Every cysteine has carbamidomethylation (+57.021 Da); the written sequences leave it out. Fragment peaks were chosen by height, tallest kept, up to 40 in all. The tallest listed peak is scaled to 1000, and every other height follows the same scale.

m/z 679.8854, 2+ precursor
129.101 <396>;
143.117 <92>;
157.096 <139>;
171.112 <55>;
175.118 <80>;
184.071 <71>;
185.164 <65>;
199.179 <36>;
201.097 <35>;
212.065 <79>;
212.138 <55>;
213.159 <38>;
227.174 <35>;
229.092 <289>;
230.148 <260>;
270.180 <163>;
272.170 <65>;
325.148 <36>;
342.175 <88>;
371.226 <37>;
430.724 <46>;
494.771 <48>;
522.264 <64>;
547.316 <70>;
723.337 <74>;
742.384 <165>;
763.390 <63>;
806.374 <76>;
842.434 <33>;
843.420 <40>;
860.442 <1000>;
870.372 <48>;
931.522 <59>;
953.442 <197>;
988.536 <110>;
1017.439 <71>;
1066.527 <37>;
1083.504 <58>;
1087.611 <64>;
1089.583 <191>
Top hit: [Carbamyl]-LITKPSEGTTLR (near certain)
Mods: carbamylation on the N-terminus
Formula: C58H103N17O20
Error: -0.2 ppm
Share of listed intensity explained: 59%
Backbone bonds with an ion: 7 of 11
Measured neutral mass: 1357.756 Da
Assignments: 175.118 y1 +R; 547.316 y5; 763.390 y7 +SE; 860.442 y8 +P; 430.724 y8^2; 988.536 y9 +K; 494.771 y9^2; 1089.583 y10 +T; 157.096 b1 +[Carbamyl]-L; 270.180 b2 +I; 371.226 b3 +T; 842.434 y8-H2O; 843.420 y8-NH3; 129.101 a1; 212.138 int. TK-H2O; 230.148 int. TK

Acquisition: The sample was taken from Homo sapiens. Experimental condition: clinical group: histologically normal; time: adult; material: monocytes; extract: basic reversed-phase peptide fractionation; method: basic reversed-phase fractionation, LTQ Orbitrap Elite; fraction: 09. The proteins had been digested by trypsin. Fragmentation was carried out by HCD.